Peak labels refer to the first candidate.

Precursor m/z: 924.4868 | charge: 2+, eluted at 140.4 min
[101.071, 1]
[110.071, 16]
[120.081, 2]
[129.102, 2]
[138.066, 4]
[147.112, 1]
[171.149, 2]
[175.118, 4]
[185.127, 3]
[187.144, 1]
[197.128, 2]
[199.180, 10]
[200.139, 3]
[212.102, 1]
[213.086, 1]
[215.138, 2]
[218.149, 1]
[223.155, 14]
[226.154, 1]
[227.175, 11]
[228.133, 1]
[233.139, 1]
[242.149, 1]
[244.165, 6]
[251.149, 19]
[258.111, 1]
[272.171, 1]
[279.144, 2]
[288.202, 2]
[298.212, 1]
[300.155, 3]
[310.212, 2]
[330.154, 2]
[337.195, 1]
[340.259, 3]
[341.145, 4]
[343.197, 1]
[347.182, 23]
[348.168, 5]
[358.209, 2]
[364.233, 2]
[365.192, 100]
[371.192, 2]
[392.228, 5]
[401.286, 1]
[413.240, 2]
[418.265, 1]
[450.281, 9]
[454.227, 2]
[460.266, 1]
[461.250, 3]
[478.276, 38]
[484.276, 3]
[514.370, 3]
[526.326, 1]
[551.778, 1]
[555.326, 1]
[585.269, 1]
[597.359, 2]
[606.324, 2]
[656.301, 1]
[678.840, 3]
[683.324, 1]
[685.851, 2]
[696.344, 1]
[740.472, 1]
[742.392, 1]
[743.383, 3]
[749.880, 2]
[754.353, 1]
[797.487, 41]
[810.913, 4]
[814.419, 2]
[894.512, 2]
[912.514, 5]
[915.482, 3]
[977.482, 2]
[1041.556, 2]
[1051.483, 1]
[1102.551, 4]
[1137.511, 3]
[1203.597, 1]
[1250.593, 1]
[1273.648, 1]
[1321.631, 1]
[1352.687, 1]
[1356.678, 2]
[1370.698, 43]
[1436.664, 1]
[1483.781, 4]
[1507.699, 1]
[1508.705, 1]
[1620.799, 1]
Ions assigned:
- 175.118: y1
- 288.202: y2
- 401.286: y3
- 514.370: y4
- 740.472: y6
- 797.487: y7
- 912.514: y8
- 1041.556: y9
- 1273.648: y11
- 1370.698: y12
- 685.851: y12^2
- 1483.781: y13
- 742.392: y13^2
- 228.133: b2
- 365.192: b3
- 478.276: b4
- 1051.483: b9
- 1352.687: y12-H2O
- 347.182: b3-H2O
- 348.168: b3-NH3
- 460.266: b4-H2O
- 461.250: b4-NH3
- 200.139: a2
- 337.195: a3
- 450.281: a4
- 915.482: p-H2O^2
- 199.180: internal LI-CO
- 223.155: internal LH-CO
- 227.175: internal LI
- 251.149: internal LH
- 340.259: internal LIL
- 364.233: internal LHI
- 110.071: immonium H
Candidate sequences:
1. NLHIPTMEN(deam)GPELILR, 0.99
Chemical formula: C81H134N22O25S; Monoisotopic mass: 1846.9611 Da; Precursor mass error: -1.1 ppm; Share of listed intensity explained: 76%; Observed mass: 1846.959 Da; Residues whose order the peaks leave open: N1-L2, T6-M7, P11-E12

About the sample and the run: Species: Homo sapiens. Sample details: material: prostate tissue, FFPE radical prostatectomy; extract: whole cell protein extract, FASP digest; method: super-SILAC spike-in, SAX fractionation, Q Exactive. Digestion of the proteins employed trypsin. Precursors were fragmented using HCD.